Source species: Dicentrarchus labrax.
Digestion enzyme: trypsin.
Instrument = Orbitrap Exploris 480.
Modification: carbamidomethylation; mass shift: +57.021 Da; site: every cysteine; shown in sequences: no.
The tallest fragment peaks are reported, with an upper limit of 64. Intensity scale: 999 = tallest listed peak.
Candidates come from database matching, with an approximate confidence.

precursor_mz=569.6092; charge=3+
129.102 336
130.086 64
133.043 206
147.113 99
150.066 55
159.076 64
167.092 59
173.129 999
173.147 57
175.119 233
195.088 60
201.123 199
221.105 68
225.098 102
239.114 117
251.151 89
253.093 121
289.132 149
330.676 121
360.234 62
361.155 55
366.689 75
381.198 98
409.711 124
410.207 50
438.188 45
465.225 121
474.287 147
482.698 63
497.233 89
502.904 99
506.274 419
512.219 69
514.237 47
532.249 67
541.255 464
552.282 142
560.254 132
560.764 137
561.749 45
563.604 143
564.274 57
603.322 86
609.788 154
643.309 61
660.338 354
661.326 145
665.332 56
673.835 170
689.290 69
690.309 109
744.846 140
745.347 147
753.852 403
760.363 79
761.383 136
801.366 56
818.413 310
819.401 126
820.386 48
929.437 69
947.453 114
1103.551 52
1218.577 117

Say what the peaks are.
mz,ion
147.113,y1 +K
360.234,y3 +GR
474.287,y4 +N
603.322,y5 +E
660.338,y6 +G
330.676,y6++
761.383,y7 +T
381.198,y7++
818.413,y8 +G
409.711,y8++
947.453,y9 +E
1103.551,y11 +GV
552.282,y11++
1218.577,y12 +N[Deamidated]
609.788,y12++
673.835,y13++ +K
753.852,y14++ +C
502.904,y14+++
201.123,b2 +SI
361.155,b3 +C
760.363,b7
129.102,y1-H2O
130.086,y1-NH3
643.309,y6-NH3
929.437,y9-H2O
465.225,y9-H2O++
665.332,y13-NH3++
744.846,y14-H2O++
745.347,y14-NH3++
173.129,a2
563.604,prec-H2O+++
159.076,internal-GT
289.132,internal-CK
133.043,C(cam) immonium

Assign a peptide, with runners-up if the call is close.
SICKN[Deamidated]GVEGTGENGRK
Confidence in the match: high, 99%